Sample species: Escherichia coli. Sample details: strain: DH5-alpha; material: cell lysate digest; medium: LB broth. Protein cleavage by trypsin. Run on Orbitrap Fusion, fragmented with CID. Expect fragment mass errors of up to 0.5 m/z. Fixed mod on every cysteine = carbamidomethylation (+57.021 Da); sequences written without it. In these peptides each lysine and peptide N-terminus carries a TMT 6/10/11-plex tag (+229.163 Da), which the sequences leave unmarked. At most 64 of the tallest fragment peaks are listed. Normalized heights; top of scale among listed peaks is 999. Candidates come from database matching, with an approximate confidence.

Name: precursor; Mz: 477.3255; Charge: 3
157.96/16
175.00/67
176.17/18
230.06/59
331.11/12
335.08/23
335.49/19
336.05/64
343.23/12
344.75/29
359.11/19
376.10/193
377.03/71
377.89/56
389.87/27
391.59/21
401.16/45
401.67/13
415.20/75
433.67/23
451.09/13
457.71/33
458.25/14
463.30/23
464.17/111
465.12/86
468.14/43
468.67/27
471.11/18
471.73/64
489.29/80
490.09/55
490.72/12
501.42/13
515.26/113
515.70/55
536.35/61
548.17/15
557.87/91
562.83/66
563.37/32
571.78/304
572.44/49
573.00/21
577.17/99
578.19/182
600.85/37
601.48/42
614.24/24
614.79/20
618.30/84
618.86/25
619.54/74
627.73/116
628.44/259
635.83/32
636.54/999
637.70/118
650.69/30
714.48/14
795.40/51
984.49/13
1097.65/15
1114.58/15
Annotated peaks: 175.00: y(1)+, 401.16: y(3)+, 601.48: y(5)+, 714.48: y(6)+, 536.35: y(7)++, 515.26: b(5)++, 571.78: b(6)++, 628.44: b(7)++
Suggested sequence: EKLLSLLR
Confidence: 0.99
Chemical formula: C60[13C]8H122N14[15N]2O16 | Calculated monoisotopic mass: 1428.9434 Da | Bonds covered: 6 of 7 | From protein: 2-dehydro-3-deoxygluconokinase (kdgK, P37647) | Precursor neutral mass: 1428.955 Da | Order taken from the database: L4-S5